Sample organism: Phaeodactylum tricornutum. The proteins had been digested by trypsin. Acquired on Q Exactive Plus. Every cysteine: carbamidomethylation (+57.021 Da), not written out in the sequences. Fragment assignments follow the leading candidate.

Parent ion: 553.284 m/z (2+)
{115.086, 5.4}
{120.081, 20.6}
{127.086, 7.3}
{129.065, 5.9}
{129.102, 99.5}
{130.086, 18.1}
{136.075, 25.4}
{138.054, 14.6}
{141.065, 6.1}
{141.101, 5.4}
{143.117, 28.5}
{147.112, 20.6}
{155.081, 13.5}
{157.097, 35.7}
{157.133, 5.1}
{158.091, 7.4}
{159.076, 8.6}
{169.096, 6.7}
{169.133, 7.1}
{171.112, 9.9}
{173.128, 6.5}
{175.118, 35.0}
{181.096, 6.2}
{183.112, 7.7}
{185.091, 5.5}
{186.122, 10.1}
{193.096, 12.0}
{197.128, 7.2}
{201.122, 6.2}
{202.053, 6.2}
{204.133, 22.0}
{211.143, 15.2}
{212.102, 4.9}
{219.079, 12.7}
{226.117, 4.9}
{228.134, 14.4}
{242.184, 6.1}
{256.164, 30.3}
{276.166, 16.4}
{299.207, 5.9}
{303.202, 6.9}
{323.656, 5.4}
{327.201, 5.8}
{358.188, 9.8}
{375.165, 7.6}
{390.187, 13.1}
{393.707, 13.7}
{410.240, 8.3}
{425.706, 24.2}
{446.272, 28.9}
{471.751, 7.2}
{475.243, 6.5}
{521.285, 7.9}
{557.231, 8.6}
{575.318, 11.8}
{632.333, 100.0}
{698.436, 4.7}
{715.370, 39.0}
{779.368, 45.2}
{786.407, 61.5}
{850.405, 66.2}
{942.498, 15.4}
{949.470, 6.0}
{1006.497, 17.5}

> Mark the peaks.
175.118 (y1), 276.166 (y2), 446.272 (y4), 575.318 (y5), 632.333 (y6), 779.368 (y7), 390.187 (y7++), 850.405 (y8), 425.706 (y8++), 949.470 (y9), 475.243 (y9++), 1006.497 (y10), 157.097 (b2), 256.164 (b3), 327.201 (b4), 158.091 (y1-NH3), 715.370 (y7-CH4SO), 358.188 (y7-CH4SO++), 786.407 (y8-CH4SO), 393.707 (y8-CH4SO++), 942.498 (y10-CH4SO), 410.240 (b5-CH4SO), 129.102 (a2), 299.207 (a4), 521.285 (parent-CH4SO++), 143.117 (internal VA-CO), 171.112 (internal VA), 219.079 (internal AM[Oxidation]), 228.134 (internal GVA), 375.165 (internal GVAM[Oxidation])

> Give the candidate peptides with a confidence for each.
VGVAM[Oxidation]GEGITR
Reliability: 90%
Competing matches: -

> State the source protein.
Glycine cleavage system P protein (GDCP, B7G5Z8), residues 453 to 463.

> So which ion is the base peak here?
That's y6 at m/z 632.333, in other words the last 6 residues (GEGITR), charge 1+.

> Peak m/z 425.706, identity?
The identity of the m/z 425.706 peak is y8++: the last 8 residues (AMGEGITR), charge 2+.